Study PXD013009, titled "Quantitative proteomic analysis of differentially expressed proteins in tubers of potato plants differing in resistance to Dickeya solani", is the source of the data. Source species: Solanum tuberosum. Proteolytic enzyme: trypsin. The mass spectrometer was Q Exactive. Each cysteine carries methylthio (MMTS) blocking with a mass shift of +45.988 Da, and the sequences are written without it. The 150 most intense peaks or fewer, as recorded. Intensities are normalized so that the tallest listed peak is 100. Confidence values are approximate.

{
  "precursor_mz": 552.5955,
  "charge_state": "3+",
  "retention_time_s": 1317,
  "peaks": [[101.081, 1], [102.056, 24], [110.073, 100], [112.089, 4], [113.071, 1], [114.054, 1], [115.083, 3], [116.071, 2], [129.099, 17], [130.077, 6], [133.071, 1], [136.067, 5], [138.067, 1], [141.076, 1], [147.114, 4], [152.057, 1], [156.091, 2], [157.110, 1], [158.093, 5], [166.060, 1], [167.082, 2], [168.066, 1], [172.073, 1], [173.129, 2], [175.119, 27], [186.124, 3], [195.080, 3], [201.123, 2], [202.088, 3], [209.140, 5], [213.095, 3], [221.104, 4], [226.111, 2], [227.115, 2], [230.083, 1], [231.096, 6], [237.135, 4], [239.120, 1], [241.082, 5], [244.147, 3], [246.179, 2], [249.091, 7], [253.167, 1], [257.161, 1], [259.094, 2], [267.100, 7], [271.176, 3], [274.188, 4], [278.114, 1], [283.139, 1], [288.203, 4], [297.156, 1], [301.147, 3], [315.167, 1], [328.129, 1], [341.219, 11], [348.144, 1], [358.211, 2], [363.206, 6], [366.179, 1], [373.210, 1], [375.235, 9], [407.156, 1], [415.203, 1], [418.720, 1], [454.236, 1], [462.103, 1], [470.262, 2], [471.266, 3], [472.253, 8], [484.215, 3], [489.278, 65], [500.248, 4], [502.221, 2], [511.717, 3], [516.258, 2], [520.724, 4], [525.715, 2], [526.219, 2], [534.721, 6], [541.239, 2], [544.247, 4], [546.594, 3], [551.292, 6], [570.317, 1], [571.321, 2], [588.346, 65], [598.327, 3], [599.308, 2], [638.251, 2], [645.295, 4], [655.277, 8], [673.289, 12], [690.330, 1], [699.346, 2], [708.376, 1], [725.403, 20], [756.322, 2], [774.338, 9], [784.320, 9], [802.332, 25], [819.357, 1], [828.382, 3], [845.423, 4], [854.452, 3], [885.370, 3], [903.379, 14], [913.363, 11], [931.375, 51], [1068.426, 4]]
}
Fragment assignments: 175.119 (y1+ +R) | 288.203 (y2+ +I) | 375.235 (y3+ +S) | 489.278 (y4+ +N) | 588.346 (y5+ +V) | 725.403 (y6+ +H) | 363.206 (y6++) | 854.452 (y7+ +E) | 699.346 (y12++) | 259.094 (b2+ +EE) | 502.221 (b4+ +SR) | 673.289 (b6+ +GN) | 802.332 (b7+ +E) | 931.375 (b8+ +E) | 1068.426 (b9+ +H) | 534.721 (b9++) | 157.110 (y1-H2O+) | 158.093 (y1-NH3+) | 271.176 (y2-NH3+) | 358.211 (y3-NH3+) | 471.266 (y4-H2O+) | 472.253 (y4-NH3+) | 571.321 (y5-NH3+) | 708.376 (y6-NH3+) | 418.720 (y7-H2O++) | 241.082 (b2-H2O+) | 484.215 (b4-H2O+) | 541.239 (b5-H2O+) | 655.277 (b6-H2O+) | 784.320 (b7-H2O+) | 913.363 (b8-H2O+) | 525.715 (b9-H2O++) | 102.056 (a1+) | 231.096 (a2+) | 645.295 (a6+) | 774.338 (a7+) | 903.379 (a8+) | 546.594 (precursor-H2O+++) | 172.073 (int. GN) | 173.129 (int. SI-CO) | 201.123 (int. SI) | 209.140 (int. HV-CO) | 237.135 (int. HV) | 297.156 (int. NSI-H2O) | 315.167 (int. NSI) | 366.179 (int. EHV) | 415.203 (int. SRGN) | 110.073 (imm(H)) | 526.219 (b9-H2O++ iso1)
Putative IDs:
  EESRGNEEHVNSIR 99%
PTMs: none; Formula: C65H106N24O27; Theoretical neutral mass: 1654.7659 Da; Precursor mass error: -0.8 ppm; Explained intensity: 76%; Bonds covered: 10 of 13; Measured neutral mass: 1654.765 Da